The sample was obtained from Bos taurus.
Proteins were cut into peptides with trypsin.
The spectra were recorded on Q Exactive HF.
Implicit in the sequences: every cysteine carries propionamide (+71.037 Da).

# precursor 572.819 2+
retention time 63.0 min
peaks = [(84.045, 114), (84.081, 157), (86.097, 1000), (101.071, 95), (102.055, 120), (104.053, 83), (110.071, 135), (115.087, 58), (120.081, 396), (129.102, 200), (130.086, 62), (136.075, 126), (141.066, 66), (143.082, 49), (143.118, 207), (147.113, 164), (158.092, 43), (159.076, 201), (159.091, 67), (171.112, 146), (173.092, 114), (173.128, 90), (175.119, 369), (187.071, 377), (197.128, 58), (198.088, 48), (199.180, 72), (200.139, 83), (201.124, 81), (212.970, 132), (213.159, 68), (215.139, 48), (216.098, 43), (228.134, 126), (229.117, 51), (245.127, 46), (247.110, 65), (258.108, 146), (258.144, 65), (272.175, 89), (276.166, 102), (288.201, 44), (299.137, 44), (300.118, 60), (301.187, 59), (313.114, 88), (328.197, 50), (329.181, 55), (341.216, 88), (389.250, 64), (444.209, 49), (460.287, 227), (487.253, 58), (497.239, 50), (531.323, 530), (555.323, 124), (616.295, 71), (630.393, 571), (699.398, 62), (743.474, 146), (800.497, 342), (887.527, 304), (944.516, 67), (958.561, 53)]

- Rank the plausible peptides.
  ADASGLVAALTR
Est. probability: 99%

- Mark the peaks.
  y1+ (175.119) | y2+ (276.166) | y3+ (389.250) | y4+ (460.287) | y5+ (531.323) | y6+ (630.393) | y7+ (743.474) | y8+ (800.497) | y9+ (887.527) | y10+ (958.561) | b2+ (187.071) | b3+ (258.108) | y1-NH3+ (158.092) | b6-H2O+ (497.239) | a2+ (159.076) | internal AA-CO (115.087) | internal AA (143.082) | internal GL-CO (143.118) | internal GL (171.112) | internal LT-H2O (197.128) | internal ASG-H2O (198.088) | internal LV (213.159) | internal LT (215.139) | internal ASG (216.098) | internal SGL (258.144) | internal ASGL (329.181) | internal GLVA (341.216) | immonium L/I (86.097)